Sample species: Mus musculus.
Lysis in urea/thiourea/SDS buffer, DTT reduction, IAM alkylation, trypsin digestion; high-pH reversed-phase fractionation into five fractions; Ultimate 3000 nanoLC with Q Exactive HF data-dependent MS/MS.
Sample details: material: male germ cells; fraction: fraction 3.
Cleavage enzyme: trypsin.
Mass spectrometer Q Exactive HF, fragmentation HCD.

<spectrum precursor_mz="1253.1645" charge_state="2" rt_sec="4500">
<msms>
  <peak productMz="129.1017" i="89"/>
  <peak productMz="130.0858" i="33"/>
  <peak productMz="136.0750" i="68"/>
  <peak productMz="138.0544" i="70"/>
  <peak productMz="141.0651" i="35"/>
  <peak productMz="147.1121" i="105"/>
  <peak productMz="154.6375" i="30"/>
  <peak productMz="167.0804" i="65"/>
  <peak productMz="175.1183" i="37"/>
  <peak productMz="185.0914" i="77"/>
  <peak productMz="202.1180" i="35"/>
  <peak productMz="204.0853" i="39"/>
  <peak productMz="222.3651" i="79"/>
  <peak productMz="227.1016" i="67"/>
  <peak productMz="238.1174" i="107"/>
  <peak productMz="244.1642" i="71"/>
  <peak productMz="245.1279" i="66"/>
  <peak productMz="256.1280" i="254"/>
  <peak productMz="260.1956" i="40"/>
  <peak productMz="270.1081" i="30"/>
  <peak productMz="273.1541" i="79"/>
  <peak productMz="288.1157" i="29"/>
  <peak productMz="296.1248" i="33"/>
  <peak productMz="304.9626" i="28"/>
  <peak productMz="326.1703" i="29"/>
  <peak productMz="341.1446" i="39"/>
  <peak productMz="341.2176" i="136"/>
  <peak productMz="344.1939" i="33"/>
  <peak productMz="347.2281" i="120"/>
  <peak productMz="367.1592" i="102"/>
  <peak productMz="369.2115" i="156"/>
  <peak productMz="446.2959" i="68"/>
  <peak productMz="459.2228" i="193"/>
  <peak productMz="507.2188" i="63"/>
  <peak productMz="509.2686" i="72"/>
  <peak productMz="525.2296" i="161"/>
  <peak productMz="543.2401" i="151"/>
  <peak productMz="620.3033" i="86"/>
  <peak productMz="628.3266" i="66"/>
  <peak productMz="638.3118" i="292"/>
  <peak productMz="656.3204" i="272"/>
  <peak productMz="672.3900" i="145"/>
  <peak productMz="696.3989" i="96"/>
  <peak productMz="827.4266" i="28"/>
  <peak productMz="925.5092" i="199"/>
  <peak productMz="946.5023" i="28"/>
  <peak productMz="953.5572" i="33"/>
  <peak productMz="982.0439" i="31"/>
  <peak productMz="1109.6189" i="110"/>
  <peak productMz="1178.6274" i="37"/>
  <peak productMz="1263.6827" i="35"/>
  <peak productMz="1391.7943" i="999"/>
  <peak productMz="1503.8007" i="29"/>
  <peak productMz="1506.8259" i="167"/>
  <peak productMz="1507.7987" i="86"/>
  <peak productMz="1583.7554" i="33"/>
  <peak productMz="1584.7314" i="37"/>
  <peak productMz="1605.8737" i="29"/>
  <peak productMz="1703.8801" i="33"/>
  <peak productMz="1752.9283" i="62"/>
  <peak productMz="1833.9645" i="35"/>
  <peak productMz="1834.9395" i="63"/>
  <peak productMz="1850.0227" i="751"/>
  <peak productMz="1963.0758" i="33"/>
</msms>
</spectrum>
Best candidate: GTEPSALPFVDPNARPLAPEVSIK
P(correct): 99%
Modifications: none | Theoretical neutral mass: 2504.3275 Da | Backbone bonds with an ion: 12 of 23 | Taxon: Mus musculus
Peak identities:
1391.7943,y13+
1850.0227,y17+
638.3118,b7-H2O+
656.3204,b7+
256.1280,internal PSA
925.5092,y17++
459.2228,internal PFVD
1506.8259,y14+
525.2296,b6-H2O+
369.2115,internal PSAL
543.2401,b6+
672.3900,y6+
347.2281,y3+
1109.6189,y21++
238.1174,internal PSA-H2O
147.1121,y1+
367.1592,b4-H2O+
696.3989,y13++
129.1017,y1-H2O+
185.0914,internal PS
446.2959,y4+
227.1016,internal EP
628.3266,a7+
245.1279,internal PF
167.0804,internal PS-H2O
260.1956,y2+
1833.9645,b18+
141.0651,b2-H2O+
1963.0758,y18+
344.1939,internal PFV
130.0858,y1-NH3+
953.5572,y9+
982.0439,y18++
270.1081,b3-H2O+
288.1157,b3+
326.1703,internal PEV
1605.8737,y15+